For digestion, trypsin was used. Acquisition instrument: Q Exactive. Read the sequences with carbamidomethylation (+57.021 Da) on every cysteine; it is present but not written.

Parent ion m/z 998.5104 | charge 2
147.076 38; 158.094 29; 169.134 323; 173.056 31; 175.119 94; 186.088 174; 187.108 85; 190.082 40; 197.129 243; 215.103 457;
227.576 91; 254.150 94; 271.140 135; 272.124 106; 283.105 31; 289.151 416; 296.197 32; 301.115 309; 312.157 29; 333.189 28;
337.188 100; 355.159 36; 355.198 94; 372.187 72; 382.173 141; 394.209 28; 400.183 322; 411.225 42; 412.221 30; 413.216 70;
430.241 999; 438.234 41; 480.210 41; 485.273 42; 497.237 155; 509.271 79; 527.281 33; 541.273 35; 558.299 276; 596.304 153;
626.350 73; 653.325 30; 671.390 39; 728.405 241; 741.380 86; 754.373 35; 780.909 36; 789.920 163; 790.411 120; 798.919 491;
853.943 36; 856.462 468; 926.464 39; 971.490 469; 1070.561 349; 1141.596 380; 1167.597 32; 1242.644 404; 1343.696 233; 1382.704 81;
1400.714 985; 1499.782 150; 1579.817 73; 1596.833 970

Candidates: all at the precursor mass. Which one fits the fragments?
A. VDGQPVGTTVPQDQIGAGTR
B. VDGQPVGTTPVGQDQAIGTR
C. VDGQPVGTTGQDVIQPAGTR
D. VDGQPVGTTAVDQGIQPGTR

Chosen: D (VDGQPVGTTAVDQGIQPGTR).

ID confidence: 99%
Fragment assignments: 158.094 -> y1-NH3, 169.134 -> internal PV-CO, 173.056 -> internal DG, 175.119 -> y1, 186.088 -> internal GQ, 187.108 -> a2, 197.129 -> internal PV, 215.103 -> b2, 254.150 -> internal PVG, 272.124 -> b3, 301.115 -> internal DGQ, 333.189 -> y3, 355.198 -> internal PVGT, 372.187 -> a4, 382.173 -> b4-H2O, 400.183 -> b4, 413.216 -> y4-NH3, 430.241 -> y4, 480.210 -> b5-NH3, 497.237 -> b5, 527.281 -> internal PVGTTA, 541.273 -> y5-NH3, 558.299 -> y5, 596.304 -> b6, 653.325 -> b7, 671.390 -> y6, 728.405 -> y7, 754.373 -> b8, 789.920 -> y16-H2O++, 790.411 -> y16-NH3++, 798.919 -> y16++, 853.943 -> y17-H2O++, 856.462 -> y8, 926.464 -> b10, 971.490 -> y9, 1070.561 -> y10, 1141.596 -> y11, 1242.644 -> y12, 1343.696 -> y13, 1382.704 -> y14-H2O, 1400.714 -> y14, 1499.782 -> y15, 1579.817 -> y16-NH3, 1596.833 -> y16